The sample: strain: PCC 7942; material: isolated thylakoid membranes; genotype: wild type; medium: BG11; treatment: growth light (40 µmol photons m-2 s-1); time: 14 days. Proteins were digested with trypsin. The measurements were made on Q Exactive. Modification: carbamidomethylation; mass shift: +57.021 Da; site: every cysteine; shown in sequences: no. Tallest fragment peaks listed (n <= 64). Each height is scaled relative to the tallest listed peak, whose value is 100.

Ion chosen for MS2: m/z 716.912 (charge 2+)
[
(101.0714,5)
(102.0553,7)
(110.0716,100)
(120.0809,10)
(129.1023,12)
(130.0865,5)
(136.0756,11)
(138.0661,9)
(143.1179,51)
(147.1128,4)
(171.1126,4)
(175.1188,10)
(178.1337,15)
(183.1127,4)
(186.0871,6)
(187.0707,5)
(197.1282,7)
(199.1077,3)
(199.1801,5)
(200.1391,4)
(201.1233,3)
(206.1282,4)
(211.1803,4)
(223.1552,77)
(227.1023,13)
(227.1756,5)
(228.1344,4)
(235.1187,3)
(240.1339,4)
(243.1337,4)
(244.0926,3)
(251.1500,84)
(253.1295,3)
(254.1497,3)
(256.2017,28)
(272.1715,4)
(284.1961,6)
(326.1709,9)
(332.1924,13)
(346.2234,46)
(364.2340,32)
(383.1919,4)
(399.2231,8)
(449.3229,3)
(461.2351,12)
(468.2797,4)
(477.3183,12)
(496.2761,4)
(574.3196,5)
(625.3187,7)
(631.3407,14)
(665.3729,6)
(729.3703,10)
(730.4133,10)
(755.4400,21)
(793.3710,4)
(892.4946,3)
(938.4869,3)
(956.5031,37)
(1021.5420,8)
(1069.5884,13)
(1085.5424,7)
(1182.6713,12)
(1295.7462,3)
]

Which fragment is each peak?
{"101.07": "imm. Q", "102.06": "imm. E", "110.07": "imm. H", "129.10": "y1-H2O", "130.09": "y1-NH3", "143.12": "int GL-CO", "147.11": "y1", "171.11": "int GL", "186.09": "int GQ", "187.07": "int EG", "199.11": "int PE-CO", "199.18": "int LI-CO", "223.16": "a2", "227.10": "int PE", "227.18": "int LI", "243.13": "int LE", "251.15": "b2", "326.17": "int PEV", "332.19": "y3", "346.22": "b3-H2O", "364.23": "b3", "383.19": "int PEVG", "399.22": "int EVGL", "449.32": "a4", "461.24": "y4", "477.32": "b4", "496.28": "int PEVGL", "574.32": "y5", "625.32": "int PEVGLE", "631.34": "y6", "730.41": "y7", "938.49": "y9-H2O", "956.50": "y9", "1069.59": "y10", "1182.67": "y11", "1295.75": "y12"}

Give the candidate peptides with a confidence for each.
HLILPEVGLEGQK (prob. 0.99)

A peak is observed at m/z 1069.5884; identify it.
The ion at m/z 1069.5884 is y10, corresponding to the last 10 residues (LPEVGLEGQK), charge 1+.

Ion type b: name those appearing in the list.
b2, b3 and b4.

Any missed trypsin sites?
It has none.